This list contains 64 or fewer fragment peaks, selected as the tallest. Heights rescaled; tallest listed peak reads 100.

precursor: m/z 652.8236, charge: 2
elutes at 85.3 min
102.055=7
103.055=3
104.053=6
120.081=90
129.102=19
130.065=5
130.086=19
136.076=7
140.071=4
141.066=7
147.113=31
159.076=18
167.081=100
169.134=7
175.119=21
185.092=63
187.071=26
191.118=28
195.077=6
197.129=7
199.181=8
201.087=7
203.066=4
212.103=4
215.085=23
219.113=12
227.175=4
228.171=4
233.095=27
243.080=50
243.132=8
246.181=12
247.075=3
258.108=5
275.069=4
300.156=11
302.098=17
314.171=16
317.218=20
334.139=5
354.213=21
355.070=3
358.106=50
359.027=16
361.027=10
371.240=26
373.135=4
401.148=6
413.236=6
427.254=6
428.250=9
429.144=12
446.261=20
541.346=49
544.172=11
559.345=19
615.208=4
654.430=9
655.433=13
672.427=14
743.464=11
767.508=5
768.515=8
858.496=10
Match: EMDADALIEAVK [0.99]
Mods: none
Molecular formula: C55H93N13O21S
Calculated mass: 1303.6330 Da
Precursor error: -0.2 ppm
Share of listed intensity explained: 40%
Backbone bonds with an ion: 8 of 11
Neutral mass: 1303.633 Da
Order not fixed by the main ion series: E1-A4
Assigned peaks: 243.080 is b2-H2O; 358.106 is b3-H2O; 147.113 is y1; 233.095 is a2; 317.218 is y3; 446.261 is y4; 559.345 is y5; 129.102 is y1-H2O; 130.086 is y1-NH3; 302.098 is internal DAD; 314.171 is internal IEA; 672.427 is y6; 246.181 is y2; 429.144 is b4-H2O; 743.464 is y7; 544.172 is b5-H2O; 300.156 is internal DAL; 858.496 is y8; 428.250 is y4-H2O; 102.055 is a1; 413.236 is internal DALI; 427.254 is internal ALIE; 104.053 is immonium M; 258.108 is internal ADA; 615.208 is b6-H2O; 373.135 is internal DADA; 228.171 is y2-H2O
Probably mixed in: FADSDLIGLPVR (2+, m/z 651.86): 175.119 is y1; 219.113 is b2; 334.139 is b3; 371.240 is y3; 541.346 is y5; 654.430 is y6; 767.508 is y7

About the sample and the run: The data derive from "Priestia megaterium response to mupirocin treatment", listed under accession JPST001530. Sample from Priestia megaterium NBRC 15308 = ATCC 14581. Sample details: strain: NBRC 15308 (ATCC 14581). Proteins were subjected to digestion with trypsin. The experiment used Q Exactive as its mass spectrometer.